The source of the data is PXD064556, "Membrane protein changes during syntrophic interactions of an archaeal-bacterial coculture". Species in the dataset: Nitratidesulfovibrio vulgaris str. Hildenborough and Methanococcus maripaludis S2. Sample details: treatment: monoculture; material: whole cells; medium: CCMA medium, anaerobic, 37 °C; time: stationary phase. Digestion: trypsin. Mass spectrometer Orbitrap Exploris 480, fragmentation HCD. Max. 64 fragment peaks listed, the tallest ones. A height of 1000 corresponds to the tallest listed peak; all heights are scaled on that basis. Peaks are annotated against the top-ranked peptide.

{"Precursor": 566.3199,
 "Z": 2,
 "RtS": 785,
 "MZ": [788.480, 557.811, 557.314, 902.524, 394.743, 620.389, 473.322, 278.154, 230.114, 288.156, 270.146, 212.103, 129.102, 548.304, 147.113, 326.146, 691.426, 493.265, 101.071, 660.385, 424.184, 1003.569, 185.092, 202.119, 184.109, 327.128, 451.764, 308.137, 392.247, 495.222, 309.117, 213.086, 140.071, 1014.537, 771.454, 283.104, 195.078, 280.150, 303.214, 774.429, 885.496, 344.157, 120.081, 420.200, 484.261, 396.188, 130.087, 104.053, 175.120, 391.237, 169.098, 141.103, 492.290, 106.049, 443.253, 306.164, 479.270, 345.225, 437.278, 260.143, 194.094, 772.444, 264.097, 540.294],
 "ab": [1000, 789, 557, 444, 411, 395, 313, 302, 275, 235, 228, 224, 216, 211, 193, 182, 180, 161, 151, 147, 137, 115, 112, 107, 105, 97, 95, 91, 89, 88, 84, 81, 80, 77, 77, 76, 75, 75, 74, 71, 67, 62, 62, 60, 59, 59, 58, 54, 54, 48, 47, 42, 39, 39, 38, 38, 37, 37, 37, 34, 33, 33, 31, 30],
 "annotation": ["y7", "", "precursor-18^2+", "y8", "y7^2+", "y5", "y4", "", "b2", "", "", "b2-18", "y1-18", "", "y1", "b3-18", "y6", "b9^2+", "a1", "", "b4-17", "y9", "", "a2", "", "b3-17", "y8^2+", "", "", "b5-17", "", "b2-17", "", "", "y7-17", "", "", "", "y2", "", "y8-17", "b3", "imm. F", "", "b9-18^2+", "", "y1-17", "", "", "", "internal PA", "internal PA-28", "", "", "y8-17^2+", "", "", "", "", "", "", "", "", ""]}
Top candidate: QTNPAFGIRK (confidence 99%)
Mods: none
Elemental formula: C50H82N16O14
Monoisotopic mass: 1130.6196 Da
Cleavages seen: 8 of 9
Protein match: Large ribosomal subunit protein uL5 (rpl5, Q6LXE0)
Protein's organism: Methanococcus maripaludis
Neutral mass: 1130.625 Da
Residues the ladder does not order: G7-I8